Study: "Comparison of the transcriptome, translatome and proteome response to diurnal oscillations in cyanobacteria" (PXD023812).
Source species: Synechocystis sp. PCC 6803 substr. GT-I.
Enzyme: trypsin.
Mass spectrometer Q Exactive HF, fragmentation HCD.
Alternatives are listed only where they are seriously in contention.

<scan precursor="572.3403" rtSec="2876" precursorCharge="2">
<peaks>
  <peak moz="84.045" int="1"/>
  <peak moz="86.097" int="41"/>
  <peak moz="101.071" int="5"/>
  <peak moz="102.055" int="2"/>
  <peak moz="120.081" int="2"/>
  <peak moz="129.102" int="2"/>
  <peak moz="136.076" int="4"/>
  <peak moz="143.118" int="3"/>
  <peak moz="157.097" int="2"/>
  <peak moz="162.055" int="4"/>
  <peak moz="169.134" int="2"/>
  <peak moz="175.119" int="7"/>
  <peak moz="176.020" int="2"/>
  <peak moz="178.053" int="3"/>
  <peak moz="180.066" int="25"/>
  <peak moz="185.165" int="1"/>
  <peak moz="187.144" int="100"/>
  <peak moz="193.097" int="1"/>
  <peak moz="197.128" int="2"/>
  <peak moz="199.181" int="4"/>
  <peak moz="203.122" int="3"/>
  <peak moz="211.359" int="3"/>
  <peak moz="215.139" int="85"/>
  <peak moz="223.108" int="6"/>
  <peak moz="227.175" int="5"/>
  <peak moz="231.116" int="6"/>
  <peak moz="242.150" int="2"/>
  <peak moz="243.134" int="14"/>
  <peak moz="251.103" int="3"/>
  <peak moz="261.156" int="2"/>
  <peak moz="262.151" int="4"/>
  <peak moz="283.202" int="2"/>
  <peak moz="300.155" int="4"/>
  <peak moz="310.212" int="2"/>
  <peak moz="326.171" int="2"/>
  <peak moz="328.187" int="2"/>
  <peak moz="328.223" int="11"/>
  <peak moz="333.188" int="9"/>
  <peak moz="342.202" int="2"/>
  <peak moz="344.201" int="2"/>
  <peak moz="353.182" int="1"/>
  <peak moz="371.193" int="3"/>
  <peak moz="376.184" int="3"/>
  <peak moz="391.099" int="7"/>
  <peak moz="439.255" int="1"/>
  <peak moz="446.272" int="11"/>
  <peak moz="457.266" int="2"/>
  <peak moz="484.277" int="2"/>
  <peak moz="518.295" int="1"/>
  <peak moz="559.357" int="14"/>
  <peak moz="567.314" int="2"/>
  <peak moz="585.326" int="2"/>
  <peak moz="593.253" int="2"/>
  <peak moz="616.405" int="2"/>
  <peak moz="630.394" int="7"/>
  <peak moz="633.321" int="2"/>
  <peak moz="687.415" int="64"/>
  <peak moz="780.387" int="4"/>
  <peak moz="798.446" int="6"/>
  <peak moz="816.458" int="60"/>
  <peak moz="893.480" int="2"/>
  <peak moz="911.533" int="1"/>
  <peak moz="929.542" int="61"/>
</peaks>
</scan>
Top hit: TLLEGALLASR
How sure: firm, 99%
Lower-ranked matches: -
Elemental formula: C50H90N14O16; Bonds covered: 9 of 10; Protein: histidine kinase (slr0322, Q55527); Taxon: Synechocystis sp.; Measured neutral mass: 1142.666 Da
Peak labels:
84.045: imm E-H2O
86.097: imm L/I
102.055: imm E
175.119: y1
187.144: a2
197.128: b2-H2O
199.181: int. LL-CO
215.139: b2
227.175: int. LL
242.150: int. GAL
243.134: int. LE
262.151: y2
300.155: int. LEG
310.212: b3-H2O
328.223: b3
333.188: y3
371.193: int. LEGA
439.255: b4-H2O
446.272: y4
457.266: b4
559.357: y5
567.314: b6-H2O
585.326: b6
630.394: y6
687.415: y7
798.446: y8-H2O
816.458: y8
911.533: y9-H2O
929.542: y9